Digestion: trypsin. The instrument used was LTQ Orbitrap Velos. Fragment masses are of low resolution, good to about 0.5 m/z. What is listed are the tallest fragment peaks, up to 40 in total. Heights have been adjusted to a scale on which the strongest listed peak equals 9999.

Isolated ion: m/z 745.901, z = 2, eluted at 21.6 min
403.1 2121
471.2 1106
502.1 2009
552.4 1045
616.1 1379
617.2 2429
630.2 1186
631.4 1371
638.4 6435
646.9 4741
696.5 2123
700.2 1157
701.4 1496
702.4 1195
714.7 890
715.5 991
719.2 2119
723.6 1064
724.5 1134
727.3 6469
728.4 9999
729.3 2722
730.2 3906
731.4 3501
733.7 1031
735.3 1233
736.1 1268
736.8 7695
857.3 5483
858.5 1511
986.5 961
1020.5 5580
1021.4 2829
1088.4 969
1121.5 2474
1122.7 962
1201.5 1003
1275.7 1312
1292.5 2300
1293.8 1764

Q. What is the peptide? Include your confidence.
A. VVGNTYINQVLDR
Reliability: confident, 99%

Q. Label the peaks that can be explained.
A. prec-H2O^2 at 736.8, y8 at 1020.5, y7 at 857.3, y11^2 at 646.9, b7-NH3 at 730.2, y8 iso1 at 1021.4, y9 at 1121.5, b6-NH3 at 617.2, y11 at 1292.5, y12^2 at 696.5, y3 at 403.1, y4 at 502.1, b6-H2O at 616.1, y5 at 630.2, b5 at 471.2, b11 at 1201.5, b10 at 1088.4

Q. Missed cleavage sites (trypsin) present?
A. No missed cleavages.

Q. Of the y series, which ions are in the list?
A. y3, y4, y5, y7, y8, y9, y11 and y12.